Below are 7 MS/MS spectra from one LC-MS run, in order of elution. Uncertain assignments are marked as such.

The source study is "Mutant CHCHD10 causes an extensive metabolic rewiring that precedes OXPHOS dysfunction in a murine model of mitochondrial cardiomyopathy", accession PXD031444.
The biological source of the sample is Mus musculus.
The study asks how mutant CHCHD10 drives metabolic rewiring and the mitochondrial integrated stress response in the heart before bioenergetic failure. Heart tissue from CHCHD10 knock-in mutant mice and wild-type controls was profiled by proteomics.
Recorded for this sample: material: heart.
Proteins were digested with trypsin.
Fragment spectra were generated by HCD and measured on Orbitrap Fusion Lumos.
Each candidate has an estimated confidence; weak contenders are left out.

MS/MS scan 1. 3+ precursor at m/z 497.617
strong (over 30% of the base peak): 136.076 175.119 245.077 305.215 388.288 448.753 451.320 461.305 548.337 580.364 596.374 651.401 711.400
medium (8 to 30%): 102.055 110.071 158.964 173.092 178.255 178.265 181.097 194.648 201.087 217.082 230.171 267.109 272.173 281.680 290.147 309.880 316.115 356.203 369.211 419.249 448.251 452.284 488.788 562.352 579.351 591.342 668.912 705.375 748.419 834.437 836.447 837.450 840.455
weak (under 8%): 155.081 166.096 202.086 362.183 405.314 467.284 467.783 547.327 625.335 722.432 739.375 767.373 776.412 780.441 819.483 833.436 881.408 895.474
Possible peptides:
  YK[TMTpro]DEAEK[TMTpro]: firm
Modifications: a TMTpro tag on K2 and a TMTpro tag on K7
Chemical formula: C54[13C]14H109N11[15N]4O21
Order not shown by the fragments: Y1-K2
Matched peaks:
Imm-E 102.055
Imm-Y 136.076
y(2)-18^2+ 281.680
intact tag 305.215
internal-DEA 316.115
b(3)^2+ 356.203
y(1) 451.320
y(2)-18 562.352
b(2)-17 579.351
y(2) 580.364
b(2) 596.374
y(3) 651.401
b(3) 711.400
internal-K[TMTpro]DEA 748.419
y(4) 780.441
y(5) 895.474

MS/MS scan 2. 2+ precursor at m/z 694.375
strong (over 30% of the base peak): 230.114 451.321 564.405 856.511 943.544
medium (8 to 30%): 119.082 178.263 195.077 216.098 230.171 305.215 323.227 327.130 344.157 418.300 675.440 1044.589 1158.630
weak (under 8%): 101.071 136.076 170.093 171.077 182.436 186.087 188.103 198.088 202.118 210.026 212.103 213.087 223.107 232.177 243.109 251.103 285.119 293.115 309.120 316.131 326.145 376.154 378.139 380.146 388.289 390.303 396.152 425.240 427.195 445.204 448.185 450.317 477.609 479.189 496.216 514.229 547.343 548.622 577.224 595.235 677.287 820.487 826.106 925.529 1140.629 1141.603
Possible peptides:
  TQNTSYEIK[TMTpro]: firm
Modifications: a TMTpro tag on K9
Chemical formula: C54[13C]7H99N13[15N]2O21
Order not shown by the fragments: T1-Q2, Y6-E7
Matched peaks:
Imm-Q 101.071
Imm-Y 136.076
internal-NT-28 188.103
internal-NT-18 198.088
a(2) 202.118
b(2)-18 212.103
b(2)-17 213.087
internal-NT 216.098
internal-SY-28 223.107
b(2) 230.114
internal-QN 243.109
internal-SY 251.103
internal-YE 293.115
intact tag 305.215
b(3)-18 326.145
b(3)-17 327.130
b(3) 344.157
internal-SYE 380.146
b(4)-18 427.195
b(4) 445.204
y(1) 451.321
b(5)-18 514.229
y(2) 564.405
y(3)-18 675.440
b(6)-18 677.287
y(4) 856.511
y(5)-18 925.529
y(5) 943.544
y(6) 1044.589
y(7)-18 1140.629
y(7)-17 1141.603
y(7) 1158.630

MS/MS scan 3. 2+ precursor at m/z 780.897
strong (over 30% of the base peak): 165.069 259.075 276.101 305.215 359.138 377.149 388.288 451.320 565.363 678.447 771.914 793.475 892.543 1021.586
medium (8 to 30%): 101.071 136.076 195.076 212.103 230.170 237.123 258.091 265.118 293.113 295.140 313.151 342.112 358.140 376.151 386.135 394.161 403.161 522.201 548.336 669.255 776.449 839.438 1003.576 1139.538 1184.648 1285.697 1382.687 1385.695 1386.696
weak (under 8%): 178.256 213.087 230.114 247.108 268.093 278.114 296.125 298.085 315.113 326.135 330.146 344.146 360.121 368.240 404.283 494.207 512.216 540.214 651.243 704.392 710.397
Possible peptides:
  M[Oxidation]QTYEVDLNK[TMTpro]: firm
Modifications: oxidation on M1 and a TMTpro tag on K10
Chemical formula: C61[13C]7H110N14[15N]2O23S
Order not shown by the fragments: M1-Q2
Matched peaks:
Imm-Q 101.071
Imm-Y 136.076
b(2)-64 212.103
internal-QT 230.114
internal-TY-28 237.123
internal-TY-18 247.108
b(2)-18 258.091
b(2)-17 259.075
internal-TY 265.118
b(2) 276.101
internal-YE 293.113
intact tag 305.215
b(3)-64 313.151
internal-EVD-18 326.135
internal-EVD 344.146
b(3)-18 359.138
b(3)-17 360.121
internal-TYE-18 376.151
b(3) 377.149
internal-TYE 394.161
y(1) 451.320
a(4) 512.216
b(4)-18 522.201
b(4) 540.214
y(2)-17 548.336
y(2) 565.363
b(5)-18 651.243
b(5) 669.255
y(3) 678.447
y(4)-17 776.449
y(4) 793.475
y(5) 892.543
y(6)-18 1003.576
y(6) 1021.586
y(7) 1184.648
y(8) 1285.697

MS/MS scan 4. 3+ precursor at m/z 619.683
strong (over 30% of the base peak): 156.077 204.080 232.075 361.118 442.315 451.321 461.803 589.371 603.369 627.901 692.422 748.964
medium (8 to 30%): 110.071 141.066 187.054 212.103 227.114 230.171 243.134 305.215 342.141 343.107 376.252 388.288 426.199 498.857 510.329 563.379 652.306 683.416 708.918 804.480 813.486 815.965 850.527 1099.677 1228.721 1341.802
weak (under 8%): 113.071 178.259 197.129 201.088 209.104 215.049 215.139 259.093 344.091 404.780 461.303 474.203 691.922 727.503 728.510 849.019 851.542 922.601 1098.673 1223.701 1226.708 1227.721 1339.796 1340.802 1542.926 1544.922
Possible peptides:
  [TMTpro]-AK[TMTpro]NPWPNVDAH: firm
Modifications: a TMTpro tag on the N-terminus and a TMTpro tag on K2
Chemical formula: C72[13C]14H131N19[15N]4O22
Order not shown by the fragments: P6-N7
Matched peaks:
Imm-H 110.071
y(1) 156.077
y(2)-18 209.104
y(4)-18^2+ 212.103
y(2) 227.114
intact tag 305.215
y(3) 342.141
b(1) 376.252
b(2)^2+ 404.780
internal-PNVD 426.199
b(3)^2+ 461.803
b(4)^2+ 510.329
b(5)^2+ 603.369
y(6) 652.306
b(7)^2+ 708.918
b(9)^2+ 815.965
b(3) 922.601

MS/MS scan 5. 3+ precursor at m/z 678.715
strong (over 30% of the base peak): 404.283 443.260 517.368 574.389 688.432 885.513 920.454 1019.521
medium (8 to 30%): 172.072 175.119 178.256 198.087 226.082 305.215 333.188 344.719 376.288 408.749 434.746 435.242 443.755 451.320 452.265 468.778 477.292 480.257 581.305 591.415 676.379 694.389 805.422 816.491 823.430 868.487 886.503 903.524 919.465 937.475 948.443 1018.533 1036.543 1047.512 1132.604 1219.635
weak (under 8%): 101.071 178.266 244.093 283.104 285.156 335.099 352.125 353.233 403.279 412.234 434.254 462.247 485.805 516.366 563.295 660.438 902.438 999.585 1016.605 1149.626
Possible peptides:
  [TMTpro]-VIGNQSLVNE[Dehydrated]LTFSAR: fair
  [TMTpro]-VIGNQS[Dehydrated]LVNELTFSAR: speculative
  [TMTpro]-VIGNQSLVNELT[Dehydrated]FSAR: speculative
Matched peaks, taking the likeliest candidate:
Imm-Q 101.071
internal-GN 172.072
y(1) 175.119
internal-NE[Dehydrated]-28 198.087
internal-NE[Dehydrated] 226.082
internal-IGN 285.156
intact tag 305.215
y(3) 333.188
a(1) 376.288
b(1) 404.283
y(4)-18 462.247
y(4) 480.257
b(2) 517.368
y(5)-18 563.295
b(3) 574.389
y(5) 581.305
a(4) 660.438
y(6)-18 676.379
b(4) 688.432
y(6) 694.389
y(7) 805.422
b(5) 816.491
b(6)-18 885.513
b(6)-17 886.503
y(8)-17 902.438
b(6) 903.524
y(8) 919.465
b(7)-17 999.585
b(7) 1016.605
y(9) 1018.533

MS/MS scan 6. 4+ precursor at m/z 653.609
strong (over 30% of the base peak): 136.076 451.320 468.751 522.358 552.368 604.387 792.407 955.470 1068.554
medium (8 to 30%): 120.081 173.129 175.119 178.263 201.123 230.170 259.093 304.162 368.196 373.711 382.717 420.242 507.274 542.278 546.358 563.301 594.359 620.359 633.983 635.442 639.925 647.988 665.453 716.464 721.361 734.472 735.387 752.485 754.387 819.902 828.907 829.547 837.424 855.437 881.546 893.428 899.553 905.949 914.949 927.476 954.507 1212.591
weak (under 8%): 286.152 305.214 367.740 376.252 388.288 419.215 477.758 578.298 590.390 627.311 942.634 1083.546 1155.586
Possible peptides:
  [TMTpro]-DSLDGYISTQGASLFSLTK[TMTpro]: firm
Modifications: a TMTpro tag on the N-terminus and a TMTpro tag on K19
Chemical formula: C104[13C]14H189N23[15N]4O38
Order not shown by the fragments: T9-L14
Matched peaks:
Imm-F 120.081
Imm-Y 136.076
internal-SL-28 173.129
internal-SL 201.123
intact tag 305.214
y(4)-18^2+ 367.740
b(1) 420.242
y(1) 451.320
b(2) 507.274
y(2) 552.368
b(3) 620.359
y(3) 665.453
y(4)-18 734.472
b(4) 735.387
y(4) 752.485
b(5) 792.407
y(5)-18 881.546
y(5) 899.553
a(6) 927.476
b(6) 955.470
b(7) 1068.554
b(8) 1155.586

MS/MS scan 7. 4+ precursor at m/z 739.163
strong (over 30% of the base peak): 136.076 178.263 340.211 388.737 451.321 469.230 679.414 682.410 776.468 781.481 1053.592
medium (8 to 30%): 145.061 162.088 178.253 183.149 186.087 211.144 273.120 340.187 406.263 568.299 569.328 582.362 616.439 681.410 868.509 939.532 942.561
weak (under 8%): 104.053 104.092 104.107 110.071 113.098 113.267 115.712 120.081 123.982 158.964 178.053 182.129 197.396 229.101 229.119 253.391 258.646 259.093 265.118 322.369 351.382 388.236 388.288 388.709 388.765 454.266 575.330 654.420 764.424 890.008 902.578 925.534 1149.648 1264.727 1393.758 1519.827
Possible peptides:
  [TMTpro]-TYLVSGQP[Oxidation]LEEVITYYPPMK[TMTpro] with an M+1 precursor: fair
Matched peaks:
Imm-M 104.053
Imm-Y 136.076
internal-SG 145.061
internal-GQ 186.087
internal-PM 229.101
internal-EV 229.119
internal-EE 259.093
internal-TY 265.118
internal-SGQ 273.120
y(3)^2+ 340.211
y(4)^2+ 388.737
b(1) 406.263
y(1) 451.321
b(2) 569.328
y(2) 582.362
a(3) 654.420
y(3) 679.414
b(3) 682.410
y(4) 776.468
b(4) 781.481
b(5) 868.509
b(6) 925.534
y(5) 939.532
b(7) 1053.592